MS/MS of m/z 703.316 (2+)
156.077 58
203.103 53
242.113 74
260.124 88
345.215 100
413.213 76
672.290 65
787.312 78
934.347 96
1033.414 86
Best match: TTGIVM(+15.99)DSGDGVTH
Assignment confidence: secure, 99%
Could also be: none found
Elemental formula: C56H92N16O24S
Calculated monoisotopic mass: 1404.6191 Da
Share of listed intensity explained: 87%
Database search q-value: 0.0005
Specificity: one end was not made by the enzyme
Residues whose order the peaks leave open: S8-D10, G11-T13
Fragment annotation:
156.077 → y1
203.103 → b2
242.113 → b3-H2O
260.124 → b3
413.213 → y4
672.290 → y7
787.312 → y8
934.347 → y9
1033.414 → y10

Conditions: The sample was prepared from Homo sapiens. Sample conditions: strain: MiaPaCa-2; material: cell lysate immunoprecipitate; genotype: Flag-NUPR1 overexpression; treatment: control (complete DMEM); time: 24 h; extract: anti-Flag immunoprecipitation. Proteolysis: trypsin. Instrument used: Q Exactive Plus. Fragmentation used: HCD.